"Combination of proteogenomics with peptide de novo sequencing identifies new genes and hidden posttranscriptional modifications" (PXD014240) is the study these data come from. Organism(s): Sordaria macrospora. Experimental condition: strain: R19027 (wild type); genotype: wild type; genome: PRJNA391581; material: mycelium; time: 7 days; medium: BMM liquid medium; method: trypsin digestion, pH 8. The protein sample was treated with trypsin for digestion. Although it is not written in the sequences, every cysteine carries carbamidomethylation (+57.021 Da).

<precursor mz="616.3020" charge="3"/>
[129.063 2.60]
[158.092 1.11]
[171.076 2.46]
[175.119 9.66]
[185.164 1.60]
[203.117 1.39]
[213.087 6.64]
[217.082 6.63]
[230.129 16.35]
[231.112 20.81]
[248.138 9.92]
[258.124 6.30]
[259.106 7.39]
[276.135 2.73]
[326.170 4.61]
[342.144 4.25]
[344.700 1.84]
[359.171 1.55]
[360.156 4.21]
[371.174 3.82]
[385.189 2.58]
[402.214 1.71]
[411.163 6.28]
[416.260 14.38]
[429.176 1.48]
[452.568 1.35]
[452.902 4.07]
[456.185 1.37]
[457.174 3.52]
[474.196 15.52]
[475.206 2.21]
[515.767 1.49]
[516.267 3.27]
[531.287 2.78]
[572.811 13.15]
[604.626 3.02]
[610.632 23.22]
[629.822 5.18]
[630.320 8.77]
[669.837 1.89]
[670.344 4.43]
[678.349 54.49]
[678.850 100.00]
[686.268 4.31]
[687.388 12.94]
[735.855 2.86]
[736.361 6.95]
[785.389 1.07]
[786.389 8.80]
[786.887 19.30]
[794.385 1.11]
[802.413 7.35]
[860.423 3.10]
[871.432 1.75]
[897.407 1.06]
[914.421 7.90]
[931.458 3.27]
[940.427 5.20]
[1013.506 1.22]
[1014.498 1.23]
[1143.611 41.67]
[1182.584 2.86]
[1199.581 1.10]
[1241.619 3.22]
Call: QFTDPDLVEDRDQLR
Reliability: 99%
Lower-ranked matches: none in contention
Molecular formula: C78H123N23O29; Calculated monoisotopic mass: 1845.8857 Da; Matched intensity: 49%; Cleavages seen: 12 of 14; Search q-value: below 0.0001; From protein: V-type proton ATPase subunit H (SMACR_04272, A0A8S9A232); Protein positions: 336-350; Measured neutral mass: 1845.884 Da; Residues whose order the peaks leave open: Q1-F2, Q13-L14
Peak identities:
175.12 y1+
416.26 y3+
531.29 y4+
687.39 y5+
802.41 y6+
931.46 y7+
515.77 y8++
1143.61 y9+
629.82 y10++
678.35 y11++
735.86 y12++
786.39 y13++
276.14 b2+
158.09 y1-NH3+
785.39 y6-NH3+
1013.51 y8-NH3+
1241.62 y10-NH3+
669.84 y11-NH3++
258.12 b2-H2O+
259.11 b2-NH3+
359.17 b3-H2O+
360.16 b3-NH3+
474.20 b4-H2O+
248.14 a2+
610.63 precursor-NH3+++
213.09 internal DP
217.08 internal TD
326.17 internal PDL